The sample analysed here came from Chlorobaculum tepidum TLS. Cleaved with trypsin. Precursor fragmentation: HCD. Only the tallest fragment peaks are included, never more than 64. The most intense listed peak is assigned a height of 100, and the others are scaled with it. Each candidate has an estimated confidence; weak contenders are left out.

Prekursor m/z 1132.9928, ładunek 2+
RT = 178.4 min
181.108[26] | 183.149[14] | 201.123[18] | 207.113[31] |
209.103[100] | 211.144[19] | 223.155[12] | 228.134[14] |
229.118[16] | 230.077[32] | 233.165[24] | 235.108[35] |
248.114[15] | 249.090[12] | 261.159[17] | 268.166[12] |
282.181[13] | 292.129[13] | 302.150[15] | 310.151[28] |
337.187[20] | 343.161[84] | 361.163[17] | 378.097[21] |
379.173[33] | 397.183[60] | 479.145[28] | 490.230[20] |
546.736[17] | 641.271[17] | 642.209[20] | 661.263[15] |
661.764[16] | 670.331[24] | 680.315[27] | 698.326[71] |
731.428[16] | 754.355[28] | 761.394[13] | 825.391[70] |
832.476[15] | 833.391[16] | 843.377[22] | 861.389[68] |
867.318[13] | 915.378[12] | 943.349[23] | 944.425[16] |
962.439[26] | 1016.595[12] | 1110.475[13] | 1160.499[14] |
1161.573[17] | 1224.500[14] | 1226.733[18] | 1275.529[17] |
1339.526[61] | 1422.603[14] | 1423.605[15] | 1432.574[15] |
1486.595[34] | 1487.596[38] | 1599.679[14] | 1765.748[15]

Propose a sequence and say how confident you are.
HATSPGFYTM(+15.99)DDFLNDLFSA
Conf.: firm
Alternative assignments: -

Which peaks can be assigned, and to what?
{"a2": 181.11, "b2": 209.10, "int(PGF)": 302.15, "b3": 310.15, "int(LND)": 343.16, "int(M(+15.99)DD)": 378.10, "b4-18": 379.17, "b4": 397.18, "int(TM(+15.99)DD)": 479.15, "int(DFLN)": 490.23, "b12-18^2": 661.26, "b12-18^2 iso1": 661.76, "a7": 670.33, "b7-18": 680.32, "b7": 698.33, "a8": 833.39, "b8-18": 843.38, "b8": 861.39, "b9-18": 944.43, "b9": 962.44, "b11-64": 1160.50, "b11": 1224.50, "b12-64": 1275.53, "b12": 1339.53, "b13-64": 1422.60, "b13-64 iso1": 1423.61, "b13": 1486.60, "b13 iso1": 1487.60, "b14": 1599.68}
Apparently also in the isolation window: HIM(+15.99)ENIAPLGSVYQAGTLSGNPLALTAGLETLK [z=3] - b5 641.27, y7 731.43, b6 754.36, b7 825.39, y8 832.48, y10 1016.60, y12 1226.73